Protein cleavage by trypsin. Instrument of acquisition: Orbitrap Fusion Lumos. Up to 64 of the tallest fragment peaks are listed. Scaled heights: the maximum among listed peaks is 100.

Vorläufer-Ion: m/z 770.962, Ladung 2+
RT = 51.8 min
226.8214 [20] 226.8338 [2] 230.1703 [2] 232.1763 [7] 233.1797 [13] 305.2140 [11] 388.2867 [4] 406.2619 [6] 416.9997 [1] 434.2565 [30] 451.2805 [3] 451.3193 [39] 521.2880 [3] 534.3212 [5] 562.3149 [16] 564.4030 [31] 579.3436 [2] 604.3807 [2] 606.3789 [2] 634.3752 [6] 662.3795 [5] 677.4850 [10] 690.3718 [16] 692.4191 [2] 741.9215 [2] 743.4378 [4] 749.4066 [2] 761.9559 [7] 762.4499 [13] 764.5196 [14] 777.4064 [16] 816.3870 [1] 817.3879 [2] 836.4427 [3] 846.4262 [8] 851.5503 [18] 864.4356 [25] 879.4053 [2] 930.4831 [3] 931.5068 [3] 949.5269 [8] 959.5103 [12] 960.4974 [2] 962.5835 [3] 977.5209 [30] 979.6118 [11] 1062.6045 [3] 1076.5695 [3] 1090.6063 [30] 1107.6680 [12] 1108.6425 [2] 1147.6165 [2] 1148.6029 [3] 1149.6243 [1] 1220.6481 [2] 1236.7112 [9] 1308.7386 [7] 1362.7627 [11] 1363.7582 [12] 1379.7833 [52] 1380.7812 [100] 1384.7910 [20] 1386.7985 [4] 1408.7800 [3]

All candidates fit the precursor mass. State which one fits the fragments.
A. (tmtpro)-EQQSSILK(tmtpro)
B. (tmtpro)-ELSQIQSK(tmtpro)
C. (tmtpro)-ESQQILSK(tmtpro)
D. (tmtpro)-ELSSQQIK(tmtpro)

Final answer: A, (tmtpro)-EQQSSILK(tmtpro). Matching the b and y ions to the spectrum gives 14 for A, 5 for B, 7 for C and 7 for D.

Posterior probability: 99%
Peak annotations: 451.32 -> y1 | 564.40 -> y2 | 677.49 -> y3 | 764.52 -> y4 | 851.55 -> y5 | 979.61 -> y6 | 1107.67 -> y7 | 434.26 -> b1 | 562.31 -> b2 | 690.37 -> b3 | 777.41 -> b4 | 864.44 -> b5 | 977.52 -> b6 | 1090.61 -> b7 | 962.58 -> y6-NH3 | 846.43 -> b5-H2O | 959.51 -> b6-H2O | 960.50 -> b6-NH3 | 406.26 -> a1 | 534.32 -> a2 | 662.38 -> a3 | 749.41 -> a4 | 836.44 -> a5 | 949.53 -> a6 | 1062.60 -> a7 | 761.96 -> precursor-H2O 2+ | 762.45 -> precursor-NH3 2+ | 305.21 -> whole tag